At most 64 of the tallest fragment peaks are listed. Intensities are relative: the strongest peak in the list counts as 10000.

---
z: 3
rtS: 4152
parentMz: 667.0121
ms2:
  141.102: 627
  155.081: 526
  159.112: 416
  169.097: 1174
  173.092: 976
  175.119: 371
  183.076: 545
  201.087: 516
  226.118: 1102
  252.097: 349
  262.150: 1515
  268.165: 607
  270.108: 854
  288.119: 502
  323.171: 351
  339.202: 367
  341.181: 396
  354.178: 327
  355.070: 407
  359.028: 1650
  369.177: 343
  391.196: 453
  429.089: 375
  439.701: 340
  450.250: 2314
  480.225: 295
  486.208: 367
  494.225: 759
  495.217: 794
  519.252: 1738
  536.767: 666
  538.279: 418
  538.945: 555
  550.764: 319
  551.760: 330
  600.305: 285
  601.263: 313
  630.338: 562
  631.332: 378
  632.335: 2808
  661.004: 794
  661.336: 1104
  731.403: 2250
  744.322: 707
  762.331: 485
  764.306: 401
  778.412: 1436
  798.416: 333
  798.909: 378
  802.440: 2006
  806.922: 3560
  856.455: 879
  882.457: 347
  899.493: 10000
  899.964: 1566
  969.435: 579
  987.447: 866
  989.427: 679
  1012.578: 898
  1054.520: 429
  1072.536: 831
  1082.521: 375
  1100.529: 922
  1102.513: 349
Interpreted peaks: no ion series assigned
Proposed peptides: no reliable match
Measured neutral mass: 1998.014 Da

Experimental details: Organism: Mus musculus. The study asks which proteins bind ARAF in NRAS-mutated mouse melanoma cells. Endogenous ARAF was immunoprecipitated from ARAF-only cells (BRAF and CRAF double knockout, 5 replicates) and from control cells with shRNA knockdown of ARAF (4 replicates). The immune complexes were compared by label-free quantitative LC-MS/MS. Sample conditions: strain: NRAS-mutated mouse melanoma cells; material: cultured melanoma cells; medium: HAM F-12 with 10% fetal bovine serum; extract: anti-ARAF immunoprecipitation, on-bead tryptic digest. For digestion, trypsin was used. Precursors were fragmented using HCD; instrument: Q Exactive HF-X.